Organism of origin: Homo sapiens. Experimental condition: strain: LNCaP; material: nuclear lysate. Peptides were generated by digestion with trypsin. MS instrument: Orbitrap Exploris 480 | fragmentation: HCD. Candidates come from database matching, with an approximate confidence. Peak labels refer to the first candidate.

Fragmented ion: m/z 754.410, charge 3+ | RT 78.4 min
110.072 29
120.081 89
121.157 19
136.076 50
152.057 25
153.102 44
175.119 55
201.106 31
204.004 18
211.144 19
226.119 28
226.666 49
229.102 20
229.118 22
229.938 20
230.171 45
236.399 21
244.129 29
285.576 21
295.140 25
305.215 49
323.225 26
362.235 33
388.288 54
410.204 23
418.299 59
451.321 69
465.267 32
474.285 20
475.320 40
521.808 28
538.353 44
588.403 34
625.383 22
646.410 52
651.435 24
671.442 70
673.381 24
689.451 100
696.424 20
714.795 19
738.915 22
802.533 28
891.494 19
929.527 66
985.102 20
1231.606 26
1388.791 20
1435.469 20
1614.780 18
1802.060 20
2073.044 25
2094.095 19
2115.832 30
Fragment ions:
* 175.119 = y1
* 305.215 = tag ion
* 362.235 = b1
* 474.285 = y3
* 475.320 = b2
* 588.403 = b3
* 671.442 = b4-H2O
* 673.381 = y5
* 689.451 = b4
* 802.533 = b5
* 1231.606 = y10
Matches:
#1 [TMTpro]-GLLTIPMDNTEVAQWLR	99%
Explained intensity: 26%
Cleavages seen: 9 of 16
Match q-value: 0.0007
Protein's organism: Homo sapiens
Observed mass: 2260.208 Da
Residues whose order the peaks leave open: P6-M7, D8-V12, A13-Q14, W15-L16